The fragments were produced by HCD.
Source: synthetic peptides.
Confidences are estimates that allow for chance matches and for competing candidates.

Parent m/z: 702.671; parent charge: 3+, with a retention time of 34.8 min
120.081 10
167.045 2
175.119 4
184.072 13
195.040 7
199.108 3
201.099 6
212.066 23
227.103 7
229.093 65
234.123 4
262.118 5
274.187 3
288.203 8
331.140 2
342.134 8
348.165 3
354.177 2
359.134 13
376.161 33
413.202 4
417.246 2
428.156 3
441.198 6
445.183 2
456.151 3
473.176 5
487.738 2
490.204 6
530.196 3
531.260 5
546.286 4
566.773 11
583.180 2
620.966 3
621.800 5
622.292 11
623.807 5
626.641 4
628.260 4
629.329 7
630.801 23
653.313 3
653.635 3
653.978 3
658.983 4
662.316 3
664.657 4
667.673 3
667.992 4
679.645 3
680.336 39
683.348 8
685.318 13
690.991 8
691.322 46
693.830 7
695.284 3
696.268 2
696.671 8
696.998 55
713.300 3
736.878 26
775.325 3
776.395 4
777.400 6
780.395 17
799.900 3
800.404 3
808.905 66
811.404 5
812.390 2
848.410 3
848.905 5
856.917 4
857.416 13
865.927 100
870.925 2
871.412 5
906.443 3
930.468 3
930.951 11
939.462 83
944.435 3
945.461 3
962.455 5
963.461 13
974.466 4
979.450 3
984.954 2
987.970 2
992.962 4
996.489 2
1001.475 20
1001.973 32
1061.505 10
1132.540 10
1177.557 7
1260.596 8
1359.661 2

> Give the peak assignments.
ion	m/z
imm(F)	120.081
y1	175.119
a2	201.099
b2-NH3	212.066
b2	229.093
int NF-CO	234.123
int NF	262.118
y2	288.203
a3	348.165
b3-NH3	359.134
b3	376.161
y3	417.246
b4-NH3	473.176
y7(2+)	487.738
b4	490.204
b5-NH3	530.196
y8(2+)	531.260
y4	546.286
y9(2+)	566.773
y10-H2O(2+)	621.800
y10-NH3(2+)	622.292
y16(3+)	626.641
y10(2+)	630.801
y17(3+)	664.657
y11(2+)	680.336
y5	683.348
precursor-H2O(3+)	696.671
precursor-NH3(3+)	696.998
y12(2+)	736.878
y13(2+)	780.395
y14-H2O(2+)	799.900
y14-H2O(2+) 13C	800.404
y14(2+)	808.905
y6	811.404
y15-H2O(2+)	856.917
y15-NH3(2+)	857.416
y15(2+)	865.927
y16-NH3(2+)	930.951
y16(2+)	939.462
b9	974.466
y17-NH3(2+)	987.970
y17(2+)	996.489
y8	1061.505
b11	1132.540
y10	1260.596
y11	1359.661

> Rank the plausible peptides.
NNFNGSLVQASYQHEELR
P(correct): 99%